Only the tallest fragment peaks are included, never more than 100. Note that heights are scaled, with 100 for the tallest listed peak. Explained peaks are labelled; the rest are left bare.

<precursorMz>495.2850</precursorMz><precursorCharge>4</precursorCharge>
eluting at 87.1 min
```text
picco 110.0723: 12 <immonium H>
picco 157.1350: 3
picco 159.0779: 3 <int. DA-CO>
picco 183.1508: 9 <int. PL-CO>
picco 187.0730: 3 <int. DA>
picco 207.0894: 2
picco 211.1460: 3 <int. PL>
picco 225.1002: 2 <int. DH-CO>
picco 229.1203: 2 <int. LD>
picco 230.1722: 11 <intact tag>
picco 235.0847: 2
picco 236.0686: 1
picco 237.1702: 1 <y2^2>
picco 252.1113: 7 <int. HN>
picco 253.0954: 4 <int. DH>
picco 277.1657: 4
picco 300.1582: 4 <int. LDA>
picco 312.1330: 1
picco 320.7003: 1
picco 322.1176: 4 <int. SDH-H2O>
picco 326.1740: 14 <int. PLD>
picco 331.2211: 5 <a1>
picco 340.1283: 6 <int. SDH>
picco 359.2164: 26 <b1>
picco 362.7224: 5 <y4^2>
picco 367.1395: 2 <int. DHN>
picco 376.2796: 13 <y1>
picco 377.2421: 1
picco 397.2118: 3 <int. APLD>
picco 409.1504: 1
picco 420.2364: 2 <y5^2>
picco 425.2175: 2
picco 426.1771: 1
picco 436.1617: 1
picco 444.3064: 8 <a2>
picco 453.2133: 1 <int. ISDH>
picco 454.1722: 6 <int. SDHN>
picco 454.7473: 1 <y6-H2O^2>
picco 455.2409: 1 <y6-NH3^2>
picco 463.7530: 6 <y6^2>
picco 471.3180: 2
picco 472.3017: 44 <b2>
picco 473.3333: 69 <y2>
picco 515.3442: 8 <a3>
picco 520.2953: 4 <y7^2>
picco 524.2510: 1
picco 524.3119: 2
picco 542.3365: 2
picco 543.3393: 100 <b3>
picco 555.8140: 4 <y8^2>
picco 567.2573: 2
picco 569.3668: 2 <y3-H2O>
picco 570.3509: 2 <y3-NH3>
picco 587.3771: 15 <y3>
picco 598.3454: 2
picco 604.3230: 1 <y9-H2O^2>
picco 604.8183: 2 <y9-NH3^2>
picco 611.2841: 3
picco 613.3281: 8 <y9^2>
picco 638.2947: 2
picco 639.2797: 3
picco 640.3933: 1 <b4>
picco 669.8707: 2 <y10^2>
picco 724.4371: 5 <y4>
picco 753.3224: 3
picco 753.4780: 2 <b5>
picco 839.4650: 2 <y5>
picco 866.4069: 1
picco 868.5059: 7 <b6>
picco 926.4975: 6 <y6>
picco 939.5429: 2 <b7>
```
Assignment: [TMT6plex]-ELAPLDAISDHNPK[TMT6plex], 0.99
PTMs: a TMT 6/10/11-plex tag on the N-terminus and a TMT 6/10/11-plex tag on K14
Formula: C82[13C]8H146N20[15N]2O27
Calculated monoisotopic mass: 1977.0937 Da
Error: +8.7 ppm
Share of listed intensity explained: 92%

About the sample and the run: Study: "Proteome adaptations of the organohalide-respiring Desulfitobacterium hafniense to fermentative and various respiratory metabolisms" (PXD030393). The origin of the sample is Desulfitobacterium hafniense DCB-2. Experimental condition: strain: DCB-2; material: cells; extract: OFF-Gel peptide fraction; fraction: 02. Peptides were generated by digestion with trypsin. The mass spectrometer used was Orbitrap Fusion Lumos, with HCD as the fragmentation method.